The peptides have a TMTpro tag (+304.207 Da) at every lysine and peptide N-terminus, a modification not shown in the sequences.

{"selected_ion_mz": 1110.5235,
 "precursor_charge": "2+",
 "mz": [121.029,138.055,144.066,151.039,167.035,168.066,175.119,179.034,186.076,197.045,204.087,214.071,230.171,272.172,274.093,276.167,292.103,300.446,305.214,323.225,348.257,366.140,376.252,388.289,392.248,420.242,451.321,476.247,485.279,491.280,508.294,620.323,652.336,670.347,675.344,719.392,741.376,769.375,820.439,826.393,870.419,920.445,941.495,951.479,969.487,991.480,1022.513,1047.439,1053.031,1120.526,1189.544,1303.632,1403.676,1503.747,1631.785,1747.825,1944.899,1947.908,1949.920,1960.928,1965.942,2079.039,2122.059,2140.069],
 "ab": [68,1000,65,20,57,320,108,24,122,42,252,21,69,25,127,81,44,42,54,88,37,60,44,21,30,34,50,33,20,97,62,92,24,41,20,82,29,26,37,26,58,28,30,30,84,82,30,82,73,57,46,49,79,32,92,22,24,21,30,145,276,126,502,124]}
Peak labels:
175.119,y1 +R
276.167,y2 +T
476.247,y4 +AE
675.344,y7 +AGA
920.445,y10 +GST
991.480,y11 +A
1120.526,y12 +E
376.252,b1 +A
491.280,b2 +D
620.323,b3 +E
719.392,b4 +V
820.439,b5 +T
1189.544,y13-98
1403.676,y15-98
1631.785,y17-98
348.257,a1
305.214,cleaved tag
Peptide: ADEVTLS(+79.97)EAGSTAGAAETR - 0.98
Mods: phosphorylation on S7; Molecular formula: C81[13C]7H148N23[15N]2O39P; Mass error: +2.0 ppm; Matched intensity: 19%; Bond coverage: 12 of 18; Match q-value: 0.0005; Species: Homo sapiens; Measured neutral mass: 2219.032 Da; Stretches of unproven order: L6-S7, G10-T12, A13-A15, A16-E17

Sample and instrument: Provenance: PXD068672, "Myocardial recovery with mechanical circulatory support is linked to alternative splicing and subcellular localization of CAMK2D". The specimen is from Homo sapiens. Enzyme: trypsin. Instrument used: Q Exactive HF-X. Multiply charged fragments may be listed at their singly charged m/z, since the data were charge-deconvoluted.